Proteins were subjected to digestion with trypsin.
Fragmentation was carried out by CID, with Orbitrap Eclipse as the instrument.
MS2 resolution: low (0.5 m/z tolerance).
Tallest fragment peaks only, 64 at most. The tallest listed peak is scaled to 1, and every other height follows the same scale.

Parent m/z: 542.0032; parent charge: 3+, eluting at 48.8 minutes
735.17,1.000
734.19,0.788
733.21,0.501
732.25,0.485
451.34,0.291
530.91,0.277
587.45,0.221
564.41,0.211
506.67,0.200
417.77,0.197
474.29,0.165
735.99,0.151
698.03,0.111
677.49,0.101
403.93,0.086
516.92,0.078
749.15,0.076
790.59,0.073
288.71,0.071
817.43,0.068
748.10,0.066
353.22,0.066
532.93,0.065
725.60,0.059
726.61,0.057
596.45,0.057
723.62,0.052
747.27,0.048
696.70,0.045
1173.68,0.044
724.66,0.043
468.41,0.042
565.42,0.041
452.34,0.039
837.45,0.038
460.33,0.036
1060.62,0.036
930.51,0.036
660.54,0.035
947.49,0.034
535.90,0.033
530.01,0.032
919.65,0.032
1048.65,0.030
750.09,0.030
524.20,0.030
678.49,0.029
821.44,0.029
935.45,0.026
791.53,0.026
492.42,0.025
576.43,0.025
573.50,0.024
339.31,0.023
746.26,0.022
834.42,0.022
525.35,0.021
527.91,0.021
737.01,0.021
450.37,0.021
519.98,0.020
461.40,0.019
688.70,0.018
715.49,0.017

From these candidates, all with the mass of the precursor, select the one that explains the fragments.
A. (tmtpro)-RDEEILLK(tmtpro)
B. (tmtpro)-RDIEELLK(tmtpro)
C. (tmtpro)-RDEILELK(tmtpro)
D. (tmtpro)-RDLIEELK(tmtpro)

A: (tmtpro)-RDEEILLK(tmtpro). In terms of matched b and y ions, the counts are 20 for A, 17 for B, 14 for C and 12 for D.

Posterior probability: 99%
Assigned peaks:
| m/z | ion |
|---|---|
| 451.34 | y1 |
| 530.91 | b6^2+ |
| 587.45 | b7^2+ |
| 564.41 | y2 |
| 417.77 | b4^2+ |
| 474.29 | b5^2+ |
| 677.49 | y3 |
| 790.59 | y4 |
| 1173.68 | b7 |
| 565.42 | y2 isotope |
| 452.34 | y1 isotope |
| 460.33 | y5^2+ |
| 1060.62 | b6 |
| 947.49 | b5 |
| 919.65 | y5 |
| 1048.65 | y6 |
| 678.49 | y3 isotope |
| 791.53 | y4 isotope |
| 576.43 | b2 |
| 834.42 | b4 |